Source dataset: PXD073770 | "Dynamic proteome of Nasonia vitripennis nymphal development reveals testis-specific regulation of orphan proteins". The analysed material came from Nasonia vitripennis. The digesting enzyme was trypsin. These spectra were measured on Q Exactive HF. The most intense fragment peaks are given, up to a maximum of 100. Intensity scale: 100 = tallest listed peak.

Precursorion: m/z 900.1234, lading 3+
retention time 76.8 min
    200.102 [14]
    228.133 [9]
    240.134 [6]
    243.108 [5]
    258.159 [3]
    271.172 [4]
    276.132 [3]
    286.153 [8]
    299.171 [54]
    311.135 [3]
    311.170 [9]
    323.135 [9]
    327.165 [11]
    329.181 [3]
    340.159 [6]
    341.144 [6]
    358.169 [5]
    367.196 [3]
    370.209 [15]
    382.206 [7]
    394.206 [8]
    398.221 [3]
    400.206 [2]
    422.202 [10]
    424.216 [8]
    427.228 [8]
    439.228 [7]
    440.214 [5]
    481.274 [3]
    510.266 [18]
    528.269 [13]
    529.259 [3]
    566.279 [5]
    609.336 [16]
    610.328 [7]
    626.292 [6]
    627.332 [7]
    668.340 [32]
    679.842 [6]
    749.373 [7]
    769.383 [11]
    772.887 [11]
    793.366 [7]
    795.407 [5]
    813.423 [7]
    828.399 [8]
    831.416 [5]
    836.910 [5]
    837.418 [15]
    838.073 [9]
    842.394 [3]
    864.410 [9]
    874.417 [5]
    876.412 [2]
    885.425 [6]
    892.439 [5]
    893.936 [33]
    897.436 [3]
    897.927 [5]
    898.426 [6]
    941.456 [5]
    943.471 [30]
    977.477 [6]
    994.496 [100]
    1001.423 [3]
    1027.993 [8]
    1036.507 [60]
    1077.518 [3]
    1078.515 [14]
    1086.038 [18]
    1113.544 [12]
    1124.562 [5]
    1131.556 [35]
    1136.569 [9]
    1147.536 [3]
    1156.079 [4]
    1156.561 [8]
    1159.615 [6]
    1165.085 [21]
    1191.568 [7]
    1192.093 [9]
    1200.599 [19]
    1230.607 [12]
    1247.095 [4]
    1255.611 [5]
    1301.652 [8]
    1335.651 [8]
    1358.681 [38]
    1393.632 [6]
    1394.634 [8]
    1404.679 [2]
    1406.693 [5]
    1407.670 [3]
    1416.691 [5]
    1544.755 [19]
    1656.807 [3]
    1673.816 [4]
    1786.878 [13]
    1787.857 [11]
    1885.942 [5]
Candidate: AVQAGTVWVNQWGAVHPQTPFGGYK
Match probability: 98%
Theoretical neutral mass: 2697.3452 Da
Error: +1.2 ppm
Intensity explained: 74%
Cleavages seen: 20 of 24
Protein match: Aldehyde dehydrogenase domain-containing protein (100119724, A0A7M7QAD0)
Position in protein: 440-464
Annotation:
| m/z | ion |
|---|---|
| 994.50 | y9 |
| 1036.51 | y18(2+) |
| 299.17 | b3 |
| 1358.68 | y13 |
| 1131.56 | y10 |
| 893.94 | y16(2+) |
| 668.34 | y6 |
| 943.47 | y17(2+) |
| 1165.09 | y21(2+) |
| 1544.76 | y14 |
| 1200.60 | y22(2+) |
| 1086.04 | y19(2+) |
| 510.27 | b6-H2O |
| 609.34 | b7-H2O |
| 370.21 | b4 |
| 200.10 | internal QA |
| 1786.88 | y16 |
| 528.27 | b6 |
| 1113.54 | y10-H2O |
| 1230.61 | y11 |
| 769.38 | y7 |
| 327.17 | internal PQT |
| 772.89 | y14(2+) |
| 1192.09 | y22-NH3(2+) |
| 1136.57 | y20(2+) |
| 228.13 | internal VQ |
| 1027.99 | y18-NH3(2+) |
| 828.40 | y15-NH3(2+) |
| 424.22 | y4 |
| 1301.65 | y12 |
| 427.23 | b5 |
| 1156.56 | y21-NH3(2+) |
| 286.15 | y5(2+) |
| 610.33 | b7-NH3 |
| 813.42 | b8 |
| 679.84 | y13(2+) |
| 977.48 | y9-NH3 |
| 885.43 | y16-NH3(2+) |
| 566.28 | y10(2+) |
| 836.91 | y15(2+) |
| 440.21 | y8-H2O(2+) |
| 892.44 | b17-H2O(2+) |
| 1885.94 | y17 |
| 243.11 | internal NQ |
| 358.17 | internal QAGT |
| 795.41 | b8-H2O |
| 1255.61 | y23-H2O(2+) |
| 1156.08 | y21-H2O(2+) |
| 271.17 | a3 |
| 329.18 | internal AGTV |
| 367.20 | y3 |
| 897.44 | y8 |
| 1077.52 | y19-NH3(2+) |